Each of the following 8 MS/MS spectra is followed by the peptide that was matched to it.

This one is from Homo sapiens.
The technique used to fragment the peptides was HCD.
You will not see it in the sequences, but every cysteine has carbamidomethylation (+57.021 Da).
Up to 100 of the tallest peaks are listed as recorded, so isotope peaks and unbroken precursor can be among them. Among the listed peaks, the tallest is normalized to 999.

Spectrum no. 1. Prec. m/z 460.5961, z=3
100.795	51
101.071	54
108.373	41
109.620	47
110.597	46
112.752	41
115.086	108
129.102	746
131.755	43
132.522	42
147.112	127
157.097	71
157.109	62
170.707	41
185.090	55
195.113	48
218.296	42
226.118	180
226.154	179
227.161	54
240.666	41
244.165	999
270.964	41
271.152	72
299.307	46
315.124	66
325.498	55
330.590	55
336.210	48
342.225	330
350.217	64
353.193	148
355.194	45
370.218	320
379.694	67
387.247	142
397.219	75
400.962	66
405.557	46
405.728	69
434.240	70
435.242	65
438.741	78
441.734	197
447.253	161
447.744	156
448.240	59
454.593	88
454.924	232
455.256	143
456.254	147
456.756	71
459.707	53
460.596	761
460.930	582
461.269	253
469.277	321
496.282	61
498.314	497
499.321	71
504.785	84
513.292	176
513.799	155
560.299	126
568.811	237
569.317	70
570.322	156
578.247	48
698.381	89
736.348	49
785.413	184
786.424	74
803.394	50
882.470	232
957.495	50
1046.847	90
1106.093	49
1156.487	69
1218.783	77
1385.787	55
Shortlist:
1. RNVKPSQTPQPK [0.99]
Peak assignments: 101.071 -> immonium Q, 129.102 -> y1-18, 147.112 -> y1, 157.097 -> internal PS-28, 185.090 -> internal PS, 226.118 -> internal PQ, 226.154 -> y2-18, 244.165 -> y2, 271.152 -> b2, 342.225 -> a3, 353.193 -> b3-17, 355.194 -> y3-17, 370.218 -> b3, 397.219 -> b7-17(2+), 405.728 -> b7(2+), 441.734 -> y8(2+), 447.253 -> b8-18(2+), 447.744 -> b8-17(2+), 454.593 -> parent-18(3+), 454.924 -> parent-17(3+), 455.256 -> parent-17(3+) 13C, 456.254 -> b8(2+), 456.756 -> b8(2+) 13C, 460.596 -> parent(3+), 460.930 -> parent(3+) 13C, 461.269 -> parent(3+) 13C2, 469.277 -> y4, 498.314 -> b4, 499.321 -> b4 13C, 504.785 -> b9(2+), 560.299 -> b10-17(2+), 568.811 -> b10(2+), 569.317 -> b10(2+) 13C, 570.322 -> y5, 698.381 -> y6, 785.413 -> y7, 882.470 -> y8

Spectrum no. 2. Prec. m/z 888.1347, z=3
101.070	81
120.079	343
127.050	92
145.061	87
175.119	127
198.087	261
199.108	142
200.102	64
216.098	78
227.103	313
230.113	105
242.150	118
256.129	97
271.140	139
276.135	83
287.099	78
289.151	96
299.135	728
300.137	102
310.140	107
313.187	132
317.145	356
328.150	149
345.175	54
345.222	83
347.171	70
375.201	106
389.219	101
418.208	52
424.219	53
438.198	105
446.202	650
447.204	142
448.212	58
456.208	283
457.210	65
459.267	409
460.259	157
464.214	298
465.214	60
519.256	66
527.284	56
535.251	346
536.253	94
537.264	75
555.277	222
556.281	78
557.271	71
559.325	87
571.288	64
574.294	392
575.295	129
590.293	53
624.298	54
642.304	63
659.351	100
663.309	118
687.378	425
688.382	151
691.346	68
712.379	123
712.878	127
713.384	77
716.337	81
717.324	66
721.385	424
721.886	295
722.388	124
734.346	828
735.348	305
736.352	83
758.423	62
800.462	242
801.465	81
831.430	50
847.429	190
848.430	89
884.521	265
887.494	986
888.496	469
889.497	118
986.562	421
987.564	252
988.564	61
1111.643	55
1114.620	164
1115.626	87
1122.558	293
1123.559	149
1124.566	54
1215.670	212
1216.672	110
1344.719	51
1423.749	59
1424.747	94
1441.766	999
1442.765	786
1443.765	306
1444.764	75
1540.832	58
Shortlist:
1. [+43.0058]-TATFAQALQFVPETQVSLLDNGLR [0.99]
Peak assignments: 101.070 -> immonium Q, 120.079 -> immonium F, 145.061 -> b1, 175.119 -> y1, 198.087 -> b2-18, 199.108 -> internal PE-28, 200.102 -> internal AQ, 216.098 -> b2, 227.103 -> internal PE, 230.113 -> internal TQ, 242.150 -> internal LQ, 271.140 -> internal AQA, 276.135 -> internal QF, 287.099 -> internal DNG, 289.151 -> a3, 299.135 -> b3-18, 300.137 -> b3-18 13C, 310.140 -> internal PET-18, 313.187 -> internal QAL, 317.145 -> b3, 328.150 -> internal PET, 345.222 -> y3, 347.171 -> internal FAQ, 375.201 -> internal QFV, 389.219 -> internal LQF, 418.208 -> internal FAQA, 446.202 -> b4-18, 447.204 -> b4-18 13C, 448.212 -> b4-18 13C2, 456.208 -> internal PETQ, 457.210 -> internal PETQ 13C, 459.267 -> y4, 460.259 -> internal ALQF, 464.214 -> b4, 465.214 -> b4 13C, 535.251 -> b5, 536.253 -> b5 13C, 555.277 -> internal PETQV, 556.281 -> internal PETQV 13C, 557.271 -> y5-17, 574.294 -> y5, 575.295 -> y5 13C, 663.309 -> b6, 687.378 -> y6, 688.382 -> y6 13C, 712.379 -> y13-18(2+), 712.878 -> y13-17(2+), 713.384 -> y13-17(2+) 13C, 716.337 -> b7-18, 717.324 -> b7-17, 721.385 -> y13(2+), 721.886 -> y13(2+) 13C, 722.388 -> y13(2+) 13C2, 734.346 -> b7, 735.348 -> b7 13C, 736.352 -> b7 13C2, 800.462 -> y7, 801.465 -> y7 13C, 847.429 -> b8, 848.430 -> b8 13C, 986.562 -> y9, 987.564 -> y9 13C, 988.564 -> y9 13C2, 1114.620 -> y10, 1115.626 -> y10 13C, 1122.558 -> b10, 1123.559 -> b10 13C, 1124.566 -> b10 13C2, 1215.670 -> y11, 1216.672 -> y11 13C, 1344.719 -> y12, 1423.749 -> y13-18, 1424.747 -> y13-17, 1441.766 -> y13, 1442.765 -> y13 13C, 1443.765 -> y13 13C2, 1444.764 -> y13 13C3, 1540.832 -> y14

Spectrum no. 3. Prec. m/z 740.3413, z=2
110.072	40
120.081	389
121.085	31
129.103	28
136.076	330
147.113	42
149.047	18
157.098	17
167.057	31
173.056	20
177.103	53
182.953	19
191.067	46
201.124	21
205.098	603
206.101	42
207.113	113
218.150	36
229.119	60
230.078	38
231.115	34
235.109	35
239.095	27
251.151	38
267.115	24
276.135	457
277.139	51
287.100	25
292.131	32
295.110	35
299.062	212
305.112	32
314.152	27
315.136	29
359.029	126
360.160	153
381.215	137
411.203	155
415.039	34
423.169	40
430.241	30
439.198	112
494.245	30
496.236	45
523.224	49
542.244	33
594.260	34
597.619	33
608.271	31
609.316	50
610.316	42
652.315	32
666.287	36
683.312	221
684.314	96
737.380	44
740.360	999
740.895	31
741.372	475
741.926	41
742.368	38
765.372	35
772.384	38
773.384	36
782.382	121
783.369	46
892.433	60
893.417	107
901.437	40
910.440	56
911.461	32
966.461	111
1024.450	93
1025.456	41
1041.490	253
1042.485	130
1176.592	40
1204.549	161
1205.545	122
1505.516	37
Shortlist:
1. FGAYMQVHIQNDG [0.99]
Peak assignments: 110.072 -> immonium H, 120.081 -> immonium F, 121.085 -> immonium F 13C, 136.076 -> immonium Y, 173.056 -> y2-18, 177.103 -> a2, 191.067 -> y2, 205.098 -> b2, 206.101 -> b2 13C, 207.113 -> internal AY-28, 230.078 -> internal ND, 235.109 -> internal AY, 251.151 -> internal HI, 267.115 -> internal YM-28, 276.135 -> b3, 277.139 -> b3 13C, 287.100 -> y3-18, 292.131 -> internal GAY, 295.110 -> internal YM, 305.112 -> y3, 411.203 -> a4, 423.169 -> internal YMQ, 439.198 -> b4, 496.236 -> internal MQVH, 594.260 -> y10-17(2+), 666.287 -> y6-17, 683.312 -> y6, 684.314 -> y6 13C, 782.382 -> y7, 892.433 -> y8-18, 893.417 -> y8-17, 910.440 -> y8, 1024.450 -> y9-17, 1025.456 -> y9-17 13C, 1041.490 -> y9, 1042.485 -> y9 13C, 1204.549 -> y10, 1205.545 -> y10 13C

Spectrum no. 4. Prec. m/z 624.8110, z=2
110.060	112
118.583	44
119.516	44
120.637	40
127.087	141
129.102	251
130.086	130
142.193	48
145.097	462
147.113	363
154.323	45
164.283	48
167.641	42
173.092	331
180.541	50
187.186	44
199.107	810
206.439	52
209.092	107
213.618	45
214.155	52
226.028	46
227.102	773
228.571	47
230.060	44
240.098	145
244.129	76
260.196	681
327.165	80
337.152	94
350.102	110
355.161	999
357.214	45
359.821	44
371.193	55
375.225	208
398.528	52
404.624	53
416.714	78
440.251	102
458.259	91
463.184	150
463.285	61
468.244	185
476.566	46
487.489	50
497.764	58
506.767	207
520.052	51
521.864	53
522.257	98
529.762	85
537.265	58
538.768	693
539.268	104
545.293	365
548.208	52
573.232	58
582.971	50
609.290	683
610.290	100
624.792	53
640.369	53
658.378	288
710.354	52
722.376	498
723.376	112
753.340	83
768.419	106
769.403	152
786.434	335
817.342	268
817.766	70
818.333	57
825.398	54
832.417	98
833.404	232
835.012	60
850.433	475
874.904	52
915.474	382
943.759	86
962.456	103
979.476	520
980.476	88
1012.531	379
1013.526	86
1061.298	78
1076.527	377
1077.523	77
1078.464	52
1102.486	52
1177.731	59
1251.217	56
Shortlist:
1. ATPEQISM[+15.9949]DLK [0.99]
Peak assignments: 129.102 -> y1-18, 130.086 -> y1-17, 145.097 -> a2, 147.113 -> y1, 173.092 -> b2, 199.107 -> internal TP, 209.092 -> internal PE-18, 227.102 -> internal PE, 260.196 -> y2, 337.152 -> internal PEQ-18, 350.102 -> internal SM[+15.9949]D, 355.161 -> internal PEQ, 357.214 -> y3-18, 371.193 -> internal EQI, 375.225 -> y3, 416.714 -> y7-18(2+), 458.259 -> y4-64, 463.184 -> internal ISM[+15.9949]D, 468.244 -> internal PEQI, 506.767 -> y9-64(2+), 522.257 -> y4, 529.762 -> y9-18(2+), 538.768 -> y9(2+), 539.268 -> y9(2+) 13C, 545.293 -> y5-64, 609.290 -> y5, 610.290 -> y5 13C, 658.378 -> y6-64, 722.376 -> y6, 723.376 -> y6 13C, 786.434 -> y7-64, 832.417 -> y7-18, 833.404 -> y7-17, 850.433 -> y7, 915.474 -> y8-64, 962.456 -> y8-17, 979.476 -> y8, 980.476 -> y8 13C, 1012.531 -> y9-64, 1013.526 -> y9-64 13C, 1076.527 -> y9, 1077.523 -> y9 13C

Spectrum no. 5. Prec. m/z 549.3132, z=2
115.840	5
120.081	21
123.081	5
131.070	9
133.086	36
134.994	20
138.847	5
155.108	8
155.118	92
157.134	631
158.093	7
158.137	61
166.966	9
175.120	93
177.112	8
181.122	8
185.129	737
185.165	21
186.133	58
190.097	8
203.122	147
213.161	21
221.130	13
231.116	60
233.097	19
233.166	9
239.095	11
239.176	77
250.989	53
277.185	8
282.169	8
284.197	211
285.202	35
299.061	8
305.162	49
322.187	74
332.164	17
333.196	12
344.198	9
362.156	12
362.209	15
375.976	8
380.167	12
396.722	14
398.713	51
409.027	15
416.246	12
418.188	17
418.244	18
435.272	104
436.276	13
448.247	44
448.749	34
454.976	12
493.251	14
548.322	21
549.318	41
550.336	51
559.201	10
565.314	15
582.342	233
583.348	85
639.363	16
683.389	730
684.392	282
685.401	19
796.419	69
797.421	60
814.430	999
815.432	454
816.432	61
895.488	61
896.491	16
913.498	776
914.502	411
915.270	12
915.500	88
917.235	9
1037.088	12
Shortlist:
1. ALVMTFLFR [0.99]
Peak assignments: 120.081 -> immonium F, 157.134 -> a2, 158.093 -> y1-17, 158.137 -> a2 13C, 175.120 -> y1, 185.129 -> b2, 185.165 -> internal LV-28, 186.133 -> b2 13C, 203.122 -> internal VM-28, 213.161 -> internal LV, 231.116 -> internal VM, 233.097 -> internal MT, 284.197 -> b3, 285.202 -> b3 13C, 305.162 -> y2-17, 322.187 -> y2, 332.164 -> internal VMT, 333.196 -> y5-18(2+), 344.198 -> internal LVM, 362.156 -> internal MTF-18, 362.209 -> internal TFL, 380.167 -> internal MTF, 398.713 -> y6-18(2+), 418.244 -> y3-17, 435.272 -> y3, 436.276 -> y3 13C, 448.247 -> y7-18(2+), 448.749 -> y7-18(2+) 13C, 493.251 -> internal MTFL, 549.318 -> parent(2+), 565.314 -> y4-17, 582.342 -> y4, 583.348 -> y4 13C, 683.389 -> y5, 684.392 -> y5 13C, 685.401 -> y5 13C2, 796.419 -> y6-18, 797.421 -> y6-18 13C, 814.430 -> y6, 815.432 -> y6 13C, 816.432 -> y6 13C2, 895.488 -> y7-18, 896.491 -> y7-18 13C, 913.498 -> y7, 914.502 -> y7 13C, 915.500 -> y7 13C2

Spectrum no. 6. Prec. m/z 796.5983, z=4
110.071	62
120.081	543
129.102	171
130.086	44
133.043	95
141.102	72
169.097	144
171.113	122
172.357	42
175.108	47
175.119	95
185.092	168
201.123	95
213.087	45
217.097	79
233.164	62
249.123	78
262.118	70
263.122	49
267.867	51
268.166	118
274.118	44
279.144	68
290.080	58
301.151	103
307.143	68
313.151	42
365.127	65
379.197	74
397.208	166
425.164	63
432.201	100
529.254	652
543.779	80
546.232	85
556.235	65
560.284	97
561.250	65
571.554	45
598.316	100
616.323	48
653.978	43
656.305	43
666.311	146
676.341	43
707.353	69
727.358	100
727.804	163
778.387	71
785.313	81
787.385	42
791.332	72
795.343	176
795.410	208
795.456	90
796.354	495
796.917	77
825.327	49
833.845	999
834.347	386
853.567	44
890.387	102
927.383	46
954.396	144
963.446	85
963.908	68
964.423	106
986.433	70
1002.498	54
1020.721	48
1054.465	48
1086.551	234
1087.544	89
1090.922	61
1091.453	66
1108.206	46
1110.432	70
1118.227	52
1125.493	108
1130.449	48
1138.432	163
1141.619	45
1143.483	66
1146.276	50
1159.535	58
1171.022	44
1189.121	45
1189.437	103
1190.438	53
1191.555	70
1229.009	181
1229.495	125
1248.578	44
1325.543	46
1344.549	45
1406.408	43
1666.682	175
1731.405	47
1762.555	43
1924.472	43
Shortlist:
1. TTQPAVEPTDGCFIPDESFHCQHPPCR [0.99]
Peak assignments: 110.071 -> immonium H, 120.081 -> immonium F, 133.043 -> immonium C(cam), 141.102 -> internal PA-28, 169.097 -> internal PA, 171.113 -> internal AV, 175.108 -> a2, 175.119 -> y1, 185.092 -> b2-18, 213.087 -> internal PD, 268.166 -> internal PAV, 313.151 -> b3-18, 365.127 -> internal GCF, 397.208 -> internal PAVE, 432.201 -> y3, 529.254 -> y4, 546.232 -> y8(2+), 556.235 -> y13(3+), 598.316 -> b6, 666.311 -> y5, 727.358 -> b7, 727.804 -> y11(2+), 785.313 -> y12(2+), 825.327 -> y13-17(2+), 833.845 -> y13(2+), 834.347 -> y13(2+) 13C, 890.387 -> y14(2+), 954.396 -> y7, 963.908 -> y15(2+), 1091.453 -> y8, 1229.009 -> y20(2+), 1325.543 -> y10, 1666.682 -> y13

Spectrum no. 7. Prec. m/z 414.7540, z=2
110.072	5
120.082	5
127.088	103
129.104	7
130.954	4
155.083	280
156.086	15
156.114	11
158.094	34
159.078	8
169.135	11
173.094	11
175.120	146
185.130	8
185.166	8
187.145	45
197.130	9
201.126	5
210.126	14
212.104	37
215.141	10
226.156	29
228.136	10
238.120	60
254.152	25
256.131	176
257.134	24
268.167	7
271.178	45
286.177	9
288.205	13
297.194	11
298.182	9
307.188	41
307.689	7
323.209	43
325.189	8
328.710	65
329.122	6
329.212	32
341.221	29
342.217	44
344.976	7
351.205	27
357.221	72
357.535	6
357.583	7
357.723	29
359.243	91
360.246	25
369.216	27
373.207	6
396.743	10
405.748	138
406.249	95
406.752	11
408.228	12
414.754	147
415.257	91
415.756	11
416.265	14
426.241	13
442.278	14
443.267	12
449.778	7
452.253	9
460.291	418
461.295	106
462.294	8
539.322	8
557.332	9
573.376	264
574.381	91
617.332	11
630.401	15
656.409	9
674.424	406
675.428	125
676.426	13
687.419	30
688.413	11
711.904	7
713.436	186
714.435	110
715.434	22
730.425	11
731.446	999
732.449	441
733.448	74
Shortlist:
1. PGTLTALR [0.99]
Peak assignments: 127.088 -> a2, 155.083 -> b2, 156.086 -> b2 13C, 158.094 -> y1-17, 159.078 -> internal GT, 173.094 -> internal TA, 175.120 -> y1, 185.130 -> internal AL, 187.145 -> internal TL-28, 197.130 -> internal TL-18, 215.141 -> internal TL, 228.136 -> a3, 238.120 -> b3-18, 256.131 -> b3, 257.134 -> b3 13C, 268.167 -> internal LTA-18, 271.178 -> y2-17, 286.177 -> internal LTA, 288.205 -> y2, 328.710 -> y6-18(2+), 329.212 -> y6-18(2+) 13C, 341.221 -> a4, 342.217 -> y3-17, 351.205 -> b4-18, 357.221 -> y7-18(2+), 357.723 -> y7-18(2+) 13C, 359.243 -> y3, 360.246 -> y3 13C, 369.216 -> b4, 405.748 -> parent-18(2+), 406.249 -> parent-18(2+) 13C, 406.752 -> parent-18(2+) 13C2, 414.754 -> parent(2+), 415.257 -> parent(2+) 13C, 415.756 -> parent(2+) 13C2, 442.278 -> y4-18, 443.267 -> y4-17, 452.253 -> b5-18, 460.291 -> y4, 461.295 -> y4 13C, 462.294 -> y4 13C2, 573.376 -> y5, 574.381 -> y5 13C, 656.409 -> y6-18, 674.424 -> y6, 675.428 -> y6 13C, 676.426 -> y6 13C2, 713.436 -> y7-18, 714.435 -> y7-18 13C, 715.434 -> y7-18 13C2, 731.446 -> y7, 732.449 -> y7 13C, 733.448 -> y7 13C2

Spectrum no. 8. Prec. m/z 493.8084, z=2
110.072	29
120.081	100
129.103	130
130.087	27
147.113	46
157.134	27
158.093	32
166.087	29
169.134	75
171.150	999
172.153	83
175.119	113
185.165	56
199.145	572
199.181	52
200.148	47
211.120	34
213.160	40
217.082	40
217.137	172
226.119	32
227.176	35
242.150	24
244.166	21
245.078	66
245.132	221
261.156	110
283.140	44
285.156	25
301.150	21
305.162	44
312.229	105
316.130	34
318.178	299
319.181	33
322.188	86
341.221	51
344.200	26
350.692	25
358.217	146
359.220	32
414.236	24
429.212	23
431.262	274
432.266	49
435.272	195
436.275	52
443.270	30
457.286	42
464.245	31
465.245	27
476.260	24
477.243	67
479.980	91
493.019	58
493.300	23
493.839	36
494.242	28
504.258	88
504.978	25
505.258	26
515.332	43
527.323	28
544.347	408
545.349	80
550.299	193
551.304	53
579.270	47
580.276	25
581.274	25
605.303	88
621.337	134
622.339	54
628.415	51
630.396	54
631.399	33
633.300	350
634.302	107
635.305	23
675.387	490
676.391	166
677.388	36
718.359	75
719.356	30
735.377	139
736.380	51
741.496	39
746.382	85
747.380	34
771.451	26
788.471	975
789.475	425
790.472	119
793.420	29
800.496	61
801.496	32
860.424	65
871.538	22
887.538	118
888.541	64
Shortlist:
1. VVIMLLGNK [0.98]
Peak assignments: 129.103 -> y1-18, 130.087 -> y1-17, 147.113 -> y1, 171.150 -> a2, 172.153 -> a2 13C, 185.165 -> internal VI-28, 199.145 -> b2, 199.181 -> internal LL-28, 200.148 -> b2 13C, 213.160 -> internal VI, 217.137 -> internal IM-28, 227.176 -> internal LL, 245.132 -> internal IM, 261.156 -> y2, 285.156 -> internal LGN, 301.150 -> y3-17, 312.229 -> b3, 318.178 -> y3, 319.181 -> y3 13C, 344.200 -> internal VIM, 358.217 -> internal IML, 359.220 -> internal IML 13C, 414.236 -> y4-17, 431.262 -> y4, 432.266 -> y4 13C, 443.270 -> b4, 457.286 -> internal VIML, 527.323 -> y5-17, 544.347 -> y5, 545.349 -> y5 13C, 675.387 -> y6, 676.391 -> y6 13C, 677.388 -> y6 13C2, 771.451 -> y7-17, 788.471 -> y7, 789.475 -> y7 13C, 790.472 -> y7 13C2, 887.538 -> y8, 888.541 -> y8 13C